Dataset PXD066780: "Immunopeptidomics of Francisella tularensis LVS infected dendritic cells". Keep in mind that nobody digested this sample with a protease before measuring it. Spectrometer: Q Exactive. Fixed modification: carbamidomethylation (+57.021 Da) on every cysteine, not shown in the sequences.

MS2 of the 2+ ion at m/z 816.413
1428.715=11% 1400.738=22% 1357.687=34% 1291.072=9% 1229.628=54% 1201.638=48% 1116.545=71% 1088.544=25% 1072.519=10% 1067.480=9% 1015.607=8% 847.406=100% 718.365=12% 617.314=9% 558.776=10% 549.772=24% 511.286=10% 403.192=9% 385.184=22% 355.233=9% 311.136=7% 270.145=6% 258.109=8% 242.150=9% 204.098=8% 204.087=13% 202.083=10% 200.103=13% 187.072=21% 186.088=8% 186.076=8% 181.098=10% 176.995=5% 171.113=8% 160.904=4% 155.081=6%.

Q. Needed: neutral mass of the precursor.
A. First m/z − 1.00728, then × 2: 1630.811 Da.

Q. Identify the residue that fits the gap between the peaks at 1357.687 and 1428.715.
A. The peaks are 71.028 apart, matching alanine (A) with residue mass 71.037.

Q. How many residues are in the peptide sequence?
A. Number of residues: 15.

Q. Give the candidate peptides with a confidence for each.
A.
* ARQNFTEPTAIQAQG: 99%

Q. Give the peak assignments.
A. 204.098 y2 +QG | 403.192 y4 +QA | 617.314 b5 | 718.365 b6 +T | 847.406 b7 +E | 1116.545 b10 +PTA | 558.776 b10^2 | 1229.628 b11 +I | 1357.687 b12 +Q | 1428.715 b13 +A | 186.088 y2-H2O | 187.072 y2-NH3 | 258.109 y3-NH3 | 385.184 y4-H2O | 549.772 b10-H2O^2 | 1088.544 a10 | 1201.638 a11 | 1400.738 a13 | 200.103 internal-QA | 242.150 internal-IQ | 270.145 internal-PTA | 511.286 internal-PTAIQ

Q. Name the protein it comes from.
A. Probable ATP-dependent RNA helicase DDX5 (Ddx5, Q61656, Mus musculus), residues 110 to 124; the same sequence is also encoded elsewhere (other genes: 1).

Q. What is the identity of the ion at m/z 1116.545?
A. Identity of m/z 1116.545: b10 - the first 10 residues (ARQNFTEPTA), charge 1+.

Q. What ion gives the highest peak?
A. m/z 847.406: b7, the first 7 residues (ARQNFTE), charge 1+.

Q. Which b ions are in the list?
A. b5, b6, b7, b10, b11, b12 and b13.